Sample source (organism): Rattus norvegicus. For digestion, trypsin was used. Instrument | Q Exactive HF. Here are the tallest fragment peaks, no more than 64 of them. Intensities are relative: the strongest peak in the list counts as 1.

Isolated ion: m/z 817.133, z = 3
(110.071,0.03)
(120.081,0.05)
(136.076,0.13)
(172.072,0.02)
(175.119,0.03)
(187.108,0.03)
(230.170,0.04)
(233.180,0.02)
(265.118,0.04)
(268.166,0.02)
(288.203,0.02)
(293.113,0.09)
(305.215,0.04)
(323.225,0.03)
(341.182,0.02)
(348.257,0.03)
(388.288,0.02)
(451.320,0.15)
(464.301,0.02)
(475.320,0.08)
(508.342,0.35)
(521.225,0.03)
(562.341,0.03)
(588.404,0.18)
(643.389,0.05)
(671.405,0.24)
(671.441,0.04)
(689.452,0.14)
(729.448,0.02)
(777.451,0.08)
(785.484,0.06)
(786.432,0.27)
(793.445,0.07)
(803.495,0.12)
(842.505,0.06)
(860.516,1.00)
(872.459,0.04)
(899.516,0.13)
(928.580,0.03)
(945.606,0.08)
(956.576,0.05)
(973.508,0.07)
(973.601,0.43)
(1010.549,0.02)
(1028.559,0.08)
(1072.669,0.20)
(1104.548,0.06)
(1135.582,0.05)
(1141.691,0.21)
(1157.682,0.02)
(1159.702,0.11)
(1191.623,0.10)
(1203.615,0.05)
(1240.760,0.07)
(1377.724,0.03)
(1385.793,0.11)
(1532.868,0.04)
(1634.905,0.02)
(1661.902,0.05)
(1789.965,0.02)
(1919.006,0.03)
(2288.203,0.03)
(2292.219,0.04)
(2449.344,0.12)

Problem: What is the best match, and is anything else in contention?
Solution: [TMTpro]-GILTNGLVSVYELDYGK[TMTpro], confident, 99%

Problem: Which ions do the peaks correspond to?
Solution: 451.320 y1 | 508.342 y2 | 671.405 y3 | 786.432 y4 | 899.516 y5 | 1028.559 y6 | 1191.623 y7 | 1377.724 y9 | 475.320 b2 | 588.404 b3 | 689.452 b4 | 803.495 b5 | 860.516 b6 | 973.601 b7 | 1072.669 b8 | 1159.702 b9 | 1010.549 y6-H2O | 872.459 y13-NH3++ | 671.441 b4-H2O | 785.484 b5-H2O | 842.505 b6-H2O | 956.576 b7-NH3 | 1141.691 b9-H2O | 1240.760 b10-H2O | 1532.868 b12-H2O | 945.606 a7 | 172.072 internal NG | 187.108 internal VS | 265.118 internal YE-CO | 293.113 internal YE | 521.225 internal YELD | 136.076 imm. Y | 305.215 tag ion
Another precursor seems to contribute: [TMTpro]-M[Oxidation]LLDPMGGIVMTNDGNAILR, 3+, precursor 817.76. Ions: 175.119 y1 | 288.203 y2 | 643.389 y6 | 793.445 b4 | 973.508 y9 | 1104.548 y10 | 1135.582 b8 | 1203.615 y11